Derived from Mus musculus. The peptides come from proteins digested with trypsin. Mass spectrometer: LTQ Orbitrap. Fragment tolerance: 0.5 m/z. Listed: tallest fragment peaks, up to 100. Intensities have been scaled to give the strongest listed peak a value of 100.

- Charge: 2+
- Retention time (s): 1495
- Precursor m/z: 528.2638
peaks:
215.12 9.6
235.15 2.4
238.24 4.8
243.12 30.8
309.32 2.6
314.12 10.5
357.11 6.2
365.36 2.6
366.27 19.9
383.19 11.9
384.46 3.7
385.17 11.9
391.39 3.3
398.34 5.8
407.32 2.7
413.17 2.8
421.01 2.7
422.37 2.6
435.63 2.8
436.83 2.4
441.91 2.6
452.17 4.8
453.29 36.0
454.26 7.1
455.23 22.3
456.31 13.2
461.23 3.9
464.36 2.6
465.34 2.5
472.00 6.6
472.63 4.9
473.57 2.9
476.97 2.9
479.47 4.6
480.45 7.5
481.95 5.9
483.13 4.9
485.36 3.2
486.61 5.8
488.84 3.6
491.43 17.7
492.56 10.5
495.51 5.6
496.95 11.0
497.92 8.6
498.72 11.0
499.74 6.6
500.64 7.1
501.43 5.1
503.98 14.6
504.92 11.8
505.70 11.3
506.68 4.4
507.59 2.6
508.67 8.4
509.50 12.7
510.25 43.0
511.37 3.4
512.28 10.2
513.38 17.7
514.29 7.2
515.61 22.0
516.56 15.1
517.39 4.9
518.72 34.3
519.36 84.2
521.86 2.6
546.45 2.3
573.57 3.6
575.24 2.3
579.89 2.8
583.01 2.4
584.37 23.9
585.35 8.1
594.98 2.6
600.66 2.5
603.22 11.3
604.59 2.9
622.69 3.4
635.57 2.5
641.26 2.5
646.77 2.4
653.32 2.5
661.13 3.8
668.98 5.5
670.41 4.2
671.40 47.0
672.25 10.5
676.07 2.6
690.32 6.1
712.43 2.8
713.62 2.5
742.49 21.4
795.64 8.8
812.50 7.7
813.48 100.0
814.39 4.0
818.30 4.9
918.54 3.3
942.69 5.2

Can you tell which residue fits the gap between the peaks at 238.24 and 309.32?
The observed gap, 71.08, agrees with the residue mass of alanine (A), 71.04.

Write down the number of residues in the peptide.
11 amino acid residues.

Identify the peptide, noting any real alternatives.
IEAASMSGAGR(+6), 99%

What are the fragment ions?
ion	m/z
a_2	215.12
y_2	238.24
b_2	243.12
y_3	309.32
b_3	314.12
y_4	366.27
b_4	385.17
y_5	453.29
p-H2O 2+	519.36
y_6	584.37
b_6	603.22
y_7-H2O	653.32
y_7	671.40
y_7 isotope	672.25
b_7	690.32
y_8	742.49
y_9	813.48
y_9 isotope	814.39

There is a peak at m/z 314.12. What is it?
It is b_3 at m/z 314.12: the first 3 residues (IEA), charge 1+.

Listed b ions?
b2, b3, b4, b6 and b7.